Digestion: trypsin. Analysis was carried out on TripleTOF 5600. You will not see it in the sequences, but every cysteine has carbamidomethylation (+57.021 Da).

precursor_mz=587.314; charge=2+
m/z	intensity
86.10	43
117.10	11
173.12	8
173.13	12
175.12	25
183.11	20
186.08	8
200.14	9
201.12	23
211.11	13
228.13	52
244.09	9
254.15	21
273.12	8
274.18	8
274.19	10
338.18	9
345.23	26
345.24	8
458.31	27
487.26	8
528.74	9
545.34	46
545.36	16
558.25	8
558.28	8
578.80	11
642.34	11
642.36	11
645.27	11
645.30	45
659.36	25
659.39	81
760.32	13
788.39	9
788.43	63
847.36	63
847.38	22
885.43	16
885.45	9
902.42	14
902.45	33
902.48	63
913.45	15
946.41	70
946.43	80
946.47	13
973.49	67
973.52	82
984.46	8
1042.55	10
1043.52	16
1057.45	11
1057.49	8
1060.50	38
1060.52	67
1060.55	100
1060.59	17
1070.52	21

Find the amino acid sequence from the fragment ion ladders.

Taking the precursor at m/z 587.314 with its charge of 2+, we get a neutral mass of 1172.613 Da.

y ions: C-terminus first, starting mass water plus a proton (19.018):
y1 175.12: +156.10 = R
y3 345.23: +170.11 = a gap, perhaps A + V, or G + L/I
y4 458.31: +113.08 = L/I
y5 545.34: +87.03 = S
y6 659.39: +114.05 = N
y7 788.43: +129.04 = E
y8 902.48: +114.05 = N
y9 973.52: +71.04 = A
y10 1060.55: +87.03 = S
From the last y ion up to MH+: 113.07 = L/I

Result: LSANENSL<gap 170.11>R, incomplete where a mass is shown. Read L as L or I.

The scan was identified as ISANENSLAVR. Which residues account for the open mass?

The gap of 170.11 is AV, calculated 170.106.
The peptide's calculated mass is 1172.615 Da.

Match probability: 99%
Fragment matches: 175.12 y1 +R, 345.23 y3 +AV, 458.31 y4 +L, 545.34 y5 +S, 659.39 y6 +N, 788.43 y7 +E, 902.48 y8 +N, 973.52 y9 +A, 487.26 y9^2, 1060.55 y10 +S, 201.12 b2 +IS, 642.36 y6-NH3, 885.43 y8-NH3, 1043.52 y10-NH3, 183.11 b2-H2O, 254.15 b3-H2O, 578.80 precursor-NH3^2, 244.09 internal-NE, 273.12 internal-SAN, 86.10 imm. L/I